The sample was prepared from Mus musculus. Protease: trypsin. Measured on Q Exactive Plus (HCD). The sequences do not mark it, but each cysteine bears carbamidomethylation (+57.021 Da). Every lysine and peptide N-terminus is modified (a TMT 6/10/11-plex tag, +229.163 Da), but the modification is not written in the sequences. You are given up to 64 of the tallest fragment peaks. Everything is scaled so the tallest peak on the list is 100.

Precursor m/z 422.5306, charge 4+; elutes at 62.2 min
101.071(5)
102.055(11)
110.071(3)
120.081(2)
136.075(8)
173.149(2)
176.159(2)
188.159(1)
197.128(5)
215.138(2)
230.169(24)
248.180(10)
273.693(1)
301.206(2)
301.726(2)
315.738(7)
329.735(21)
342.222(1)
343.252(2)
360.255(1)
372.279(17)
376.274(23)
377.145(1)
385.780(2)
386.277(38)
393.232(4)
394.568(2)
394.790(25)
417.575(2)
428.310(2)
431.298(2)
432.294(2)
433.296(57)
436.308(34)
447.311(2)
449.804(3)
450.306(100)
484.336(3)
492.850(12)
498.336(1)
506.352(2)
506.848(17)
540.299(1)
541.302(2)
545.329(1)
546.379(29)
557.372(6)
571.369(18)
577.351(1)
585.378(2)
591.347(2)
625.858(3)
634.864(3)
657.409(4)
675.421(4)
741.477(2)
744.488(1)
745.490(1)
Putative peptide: AKLQIELGK
Estimated confidence: firm, 99%
Also possible: none
Chemical formula: C69[13C]12H142N15[15N]3O19
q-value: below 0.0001
Protein match: Lamin-B1 (Lmnb1, P14733)
Position in protein: 102-110
Organism: Mus musculus
Residues the ladder does not order: none
Identified fragments: 376.27 -> y1 | 433.30 -> y2 | 546.38 -> y3 | 273.69 -> y3++ | 675.42 -> y4 | 301.21 -> b1 | 329.74 -> b2++ | 386.28 -> b3++ | 450.31 -> b4++ | 506.85 -> b5++ | 571.37 -> b6++ | 657.41 -> y4-H2O | 498.34 -> b5-NH3++ | 101.07 -> imm(Q) | 102.06 -> imm(E) | 230.17 -> intact tag